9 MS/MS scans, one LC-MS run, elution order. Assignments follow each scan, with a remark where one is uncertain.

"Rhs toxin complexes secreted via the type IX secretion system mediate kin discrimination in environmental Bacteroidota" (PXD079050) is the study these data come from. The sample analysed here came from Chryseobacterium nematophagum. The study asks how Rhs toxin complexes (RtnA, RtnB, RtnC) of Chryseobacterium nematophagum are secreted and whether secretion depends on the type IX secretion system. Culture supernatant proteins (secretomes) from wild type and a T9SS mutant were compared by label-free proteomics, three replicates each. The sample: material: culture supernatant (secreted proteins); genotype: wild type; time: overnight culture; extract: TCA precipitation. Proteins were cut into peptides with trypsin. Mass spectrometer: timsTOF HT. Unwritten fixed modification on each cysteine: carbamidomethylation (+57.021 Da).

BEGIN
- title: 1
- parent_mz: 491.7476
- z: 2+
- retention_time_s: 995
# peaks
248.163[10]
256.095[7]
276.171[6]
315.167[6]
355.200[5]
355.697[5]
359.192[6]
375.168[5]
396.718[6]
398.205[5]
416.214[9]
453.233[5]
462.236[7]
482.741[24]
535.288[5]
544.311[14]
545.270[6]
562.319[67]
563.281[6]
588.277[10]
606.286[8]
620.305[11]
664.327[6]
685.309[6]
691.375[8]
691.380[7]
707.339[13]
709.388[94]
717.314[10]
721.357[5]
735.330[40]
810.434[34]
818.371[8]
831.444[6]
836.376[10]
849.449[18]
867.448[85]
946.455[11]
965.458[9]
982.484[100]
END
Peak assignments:
  248.163 y2 +TK
  562.319 y5 +KGE
  709.388 y6 +F
  355.200 y6++
  810.434 y7 +T
  867.448 y8 +G
  606.286 b6
  735.330 b7 +E
  836.376 b8 +T
  359.192 y3-H2O
  416.214 y4-H2O
  544.311 y5-H2O
  691.375 y6-H2O
  396.718 y7-H2O++
  849.449 y8-H2O
  256.095 b3-H2O
  588.277 b6-H2O
  717.314 b7-H2O
  818.371 b8-H2O
  707.339 a7
  482.741 parent-H2O++
  982.484 parent
  276.171 int(FK)
  315.167 int(KGE)
  462.236 int(FKGE)
Call: N[Deamidated]GTFKGETK (firm)
Chemical formula: C42H67N11O16 | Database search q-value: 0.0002 | Residues whose order the peaks leave open: K5-G6

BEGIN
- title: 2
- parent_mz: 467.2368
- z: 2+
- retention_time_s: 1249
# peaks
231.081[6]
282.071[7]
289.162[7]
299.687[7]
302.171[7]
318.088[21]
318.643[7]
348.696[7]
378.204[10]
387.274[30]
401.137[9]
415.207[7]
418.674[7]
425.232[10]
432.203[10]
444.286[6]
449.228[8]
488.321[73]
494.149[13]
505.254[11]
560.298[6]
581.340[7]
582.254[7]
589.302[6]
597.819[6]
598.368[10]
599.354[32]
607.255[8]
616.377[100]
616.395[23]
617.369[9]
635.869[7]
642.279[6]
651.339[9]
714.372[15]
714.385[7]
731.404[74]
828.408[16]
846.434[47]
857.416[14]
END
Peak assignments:
  387.274 y3 +IVR
  488.321 y4 +T
  616.377 y5 +Q
  731.404 y6 +D
  846.434 y7 +N[Deamidated]
  318.088 b3 +SN[Deamidated]D
  598.368 y5-H2O
  599.354 y5-NH3
  299.687 y5-H2O++
  714.372 y6-NH3
  828.408 y7-H2O
  415.207 y7-NH3++
  642.279 b6-H2O
Call: SN[Deamidated]DQTIVR (firm)
Chemical formula: C37H64N12O16 | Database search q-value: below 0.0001 | Residues whose order the peaks leave open: I6-R8

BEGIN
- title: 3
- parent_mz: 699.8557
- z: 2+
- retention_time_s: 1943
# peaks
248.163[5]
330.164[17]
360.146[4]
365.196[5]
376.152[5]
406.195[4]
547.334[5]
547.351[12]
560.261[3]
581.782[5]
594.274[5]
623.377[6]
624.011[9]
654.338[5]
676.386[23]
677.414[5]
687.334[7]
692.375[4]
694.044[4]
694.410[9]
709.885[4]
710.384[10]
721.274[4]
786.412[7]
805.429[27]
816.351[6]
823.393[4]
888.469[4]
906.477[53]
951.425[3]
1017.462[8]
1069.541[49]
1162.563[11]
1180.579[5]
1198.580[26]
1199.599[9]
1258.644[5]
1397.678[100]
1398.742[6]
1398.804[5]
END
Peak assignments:
  248.163 y2 +TK
  676.386 y6
  805.429 y7 +Q[Deamidated]
  906.477 y8 +T
  1069.541 y9 +Y
  1198.580 y10 +E
  330.164 b3 +SIE
  594.274 b5 +YT
  888.469 y8-H2O
  1180.579 y10-H2O
  406.195 int(IEY)
Call: SIEYTQ[Deamidated]ESLVTK (firm)
Chemical formula: C61H99N13O24 | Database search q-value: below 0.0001 | Residues whose order the peaks leave open: S1-I2, E7-V10, T11-K12

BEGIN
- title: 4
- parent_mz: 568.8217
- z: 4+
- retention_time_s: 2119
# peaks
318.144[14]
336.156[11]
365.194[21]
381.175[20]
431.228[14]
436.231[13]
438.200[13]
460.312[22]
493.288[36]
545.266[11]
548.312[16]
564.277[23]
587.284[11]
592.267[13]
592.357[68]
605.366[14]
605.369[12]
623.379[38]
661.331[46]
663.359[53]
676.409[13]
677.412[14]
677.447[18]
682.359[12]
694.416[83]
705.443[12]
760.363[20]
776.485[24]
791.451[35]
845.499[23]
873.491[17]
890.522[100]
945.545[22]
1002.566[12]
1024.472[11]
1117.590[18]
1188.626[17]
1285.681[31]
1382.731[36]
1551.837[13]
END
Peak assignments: no ion series assigned
Call: not identified

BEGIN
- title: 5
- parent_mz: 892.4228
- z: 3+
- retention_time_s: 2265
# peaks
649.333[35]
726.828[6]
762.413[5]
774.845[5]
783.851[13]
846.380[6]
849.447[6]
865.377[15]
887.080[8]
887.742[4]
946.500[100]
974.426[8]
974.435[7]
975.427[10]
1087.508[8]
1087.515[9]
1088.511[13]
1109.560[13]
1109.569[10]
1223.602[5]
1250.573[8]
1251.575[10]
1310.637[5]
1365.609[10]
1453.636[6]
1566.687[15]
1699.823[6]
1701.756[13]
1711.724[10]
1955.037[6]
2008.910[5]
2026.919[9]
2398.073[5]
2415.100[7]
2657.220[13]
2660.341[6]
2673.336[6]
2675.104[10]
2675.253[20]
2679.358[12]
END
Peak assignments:
  649.333 y7
  762.413 y8 +L
  849.447 y9 +S
  946.500 y10 +P
  1109.560 y11 +Y
  1223.602 y12 +N
  1310.637 y13 +S
  846.380 b7
  975.427 b8 +E
  1088.511 b9 +I
  1251.575 b10 +Y
  1365.609 b11 +N
  726.828 b12++ +S
  1566.687 b13 +N
  783.851 b13++
  865.377 b14++ +Y
  2026.919 b17 +PSL
  2415.100 b21
  774.845 b13-H2O++
  1711.724 b14-H2O
  2008.910 b17-H2O
  2398.073 b21-NH3
  2675.253 parent
Call: TCNKN[Deamidated]NIEIYNSNYPSLPAGYGGK (speculative); or TCN[Deamidated]KNNIEIYNSNYPSLPAGYGGK (speculative); or TCNKNN[Deamidated]IEIYNSNYPSLPAGYGGK (speculative)

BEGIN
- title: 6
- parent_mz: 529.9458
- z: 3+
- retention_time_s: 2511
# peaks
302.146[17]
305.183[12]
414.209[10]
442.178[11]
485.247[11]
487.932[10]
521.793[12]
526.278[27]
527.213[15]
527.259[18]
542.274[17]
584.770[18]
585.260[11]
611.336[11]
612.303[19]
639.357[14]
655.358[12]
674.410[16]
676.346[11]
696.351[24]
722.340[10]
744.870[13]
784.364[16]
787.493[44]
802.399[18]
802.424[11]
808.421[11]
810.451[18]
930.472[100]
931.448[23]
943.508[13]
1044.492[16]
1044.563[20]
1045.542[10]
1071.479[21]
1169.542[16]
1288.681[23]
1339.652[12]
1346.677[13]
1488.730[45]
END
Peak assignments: no ion series assigned
Call: no peptide assigned

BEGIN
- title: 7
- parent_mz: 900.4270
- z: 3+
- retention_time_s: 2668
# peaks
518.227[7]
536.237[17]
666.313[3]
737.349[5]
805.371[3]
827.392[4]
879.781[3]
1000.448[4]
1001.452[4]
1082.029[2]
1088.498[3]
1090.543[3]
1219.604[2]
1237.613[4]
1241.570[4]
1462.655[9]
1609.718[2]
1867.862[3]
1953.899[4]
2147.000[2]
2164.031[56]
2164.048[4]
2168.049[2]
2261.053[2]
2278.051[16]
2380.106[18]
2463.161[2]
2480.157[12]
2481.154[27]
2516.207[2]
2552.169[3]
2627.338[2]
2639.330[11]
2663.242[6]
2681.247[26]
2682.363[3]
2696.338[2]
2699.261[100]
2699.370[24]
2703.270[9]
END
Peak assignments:
  666.313 y5
  737.349 y6 +A
  1001.452 y8 +TY
  1088.498 y9 +S
  1462.655 y12 +PYN
  1609.718 y13 +F
  805.371 y13++
  1953.899 y16 +SEK
  2164.031 y18 +PL
  2380.106 y20 +TD
  2481.154 y21 +T
  2552.169 y22 +A
  536.237 b5
  1090.543 b10
  1237.613 b11 +F
  2147.000 y18-NH3
  2261.053 y19-H2O
  2463.161 y21-H2O
  518.227 b5-H2O
  1219.604 b11-H2O
  2699.261 parent
Call: FATTDPLSEKFPYNSTYAFQ[Deamidated]ENK (tentative); or FATTDPLSEKFPYNSTYAFQEN[Deamidated]K (tentative)

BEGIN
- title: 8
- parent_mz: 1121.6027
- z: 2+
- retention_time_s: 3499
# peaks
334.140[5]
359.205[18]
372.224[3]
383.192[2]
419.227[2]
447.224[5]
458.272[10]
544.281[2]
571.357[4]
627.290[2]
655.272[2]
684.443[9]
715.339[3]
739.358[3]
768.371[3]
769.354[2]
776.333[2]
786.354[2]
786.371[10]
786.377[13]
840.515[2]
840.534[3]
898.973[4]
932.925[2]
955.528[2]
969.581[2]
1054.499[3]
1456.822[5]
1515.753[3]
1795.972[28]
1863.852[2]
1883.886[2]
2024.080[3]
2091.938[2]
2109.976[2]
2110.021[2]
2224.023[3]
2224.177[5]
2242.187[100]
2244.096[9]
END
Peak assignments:
  359.205 y3 +PSR
  458.272 y4 +V
  571.357 y5 +I
  684.443 y6 +I
  840.534 y8 +GV
  969.581 y9 +Q[Deamidated]
  1456.822 y13
  1795.972 y17
  2024.080 y19 +N[Deamidated]L
  334.140 b3 +AFN[Deamidated]
  447.224 b4 +L
  544.281 b5 +P
  715.339 b7 +NG
  786.377 b8 +A
  768.371 b8-H2O
  769.354 b8-NH3
  419.227 a4
  2242.187 parent
Call: AFN[Deamidated]LPNGAPYNLQ[Deamidated]GVIIVPSR (good)
Chemical formula: C103H160N26O30 | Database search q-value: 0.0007 | Residues whose order the peaks leave open: A1-F2, N6-G7, P9-L12, G14-V15, P19-R21

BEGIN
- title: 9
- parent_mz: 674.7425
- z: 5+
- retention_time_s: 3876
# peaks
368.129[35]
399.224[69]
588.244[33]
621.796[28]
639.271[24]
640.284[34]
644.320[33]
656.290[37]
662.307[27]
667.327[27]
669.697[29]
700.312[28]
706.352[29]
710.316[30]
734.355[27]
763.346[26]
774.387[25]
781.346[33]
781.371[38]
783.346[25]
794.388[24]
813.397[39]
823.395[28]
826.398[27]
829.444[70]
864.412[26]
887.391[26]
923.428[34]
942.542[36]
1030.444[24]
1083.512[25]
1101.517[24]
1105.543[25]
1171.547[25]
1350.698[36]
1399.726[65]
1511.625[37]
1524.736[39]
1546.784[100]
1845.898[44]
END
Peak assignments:
  829.444 y6
  942.542 y7 +I
  1399.726 y12
  1546.784 y13 +F
  923.428 b8
  1524.736 y28-NH3++
  1105.543 b10-H2O
Call: FREAGNFTISLEGTEGLFSNGQAIYLYDKK with an M+1 precursor (tentative)